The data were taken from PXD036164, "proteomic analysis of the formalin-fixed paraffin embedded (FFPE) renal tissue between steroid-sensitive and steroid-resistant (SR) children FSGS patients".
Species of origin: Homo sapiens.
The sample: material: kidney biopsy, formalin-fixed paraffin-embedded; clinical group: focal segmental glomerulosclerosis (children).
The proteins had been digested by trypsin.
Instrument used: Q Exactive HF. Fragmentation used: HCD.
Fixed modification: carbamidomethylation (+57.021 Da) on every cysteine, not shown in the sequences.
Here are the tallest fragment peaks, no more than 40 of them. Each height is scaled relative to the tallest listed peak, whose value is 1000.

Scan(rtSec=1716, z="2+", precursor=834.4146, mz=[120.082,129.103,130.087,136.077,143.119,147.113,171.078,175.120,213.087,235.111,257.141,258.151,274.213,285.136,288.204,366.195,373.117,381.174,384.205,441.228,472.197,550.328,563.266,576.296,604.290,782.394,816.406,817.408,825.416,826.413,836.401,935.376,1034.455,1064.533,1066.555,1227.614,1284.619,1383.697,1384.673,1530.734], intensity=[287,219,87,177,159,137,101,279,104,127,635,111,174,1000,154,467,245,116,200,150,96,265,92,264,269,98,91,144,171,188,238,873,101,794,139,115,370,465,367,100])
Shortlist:
* HFVGYPTNSDFE(+14.02)LK (prob. 0.45)
* something else (prob. 0.55)
Marked peaks: 147.113 y1; 550.328 y4; 1064.533 y9; 1227.614 y10; 1284.619 y11; 1383.697 y12; 285.136 b2; 384.205 b3; 441.228 b4; 604.290 b5; 129.103 y1-H2O; 130.087 y1-NH3; 366.195 b3-H2O; 257.141 a2; 576.296 a5; 825.416 p-H2O^2; 120.082 imm. F; 136.077 imm. Y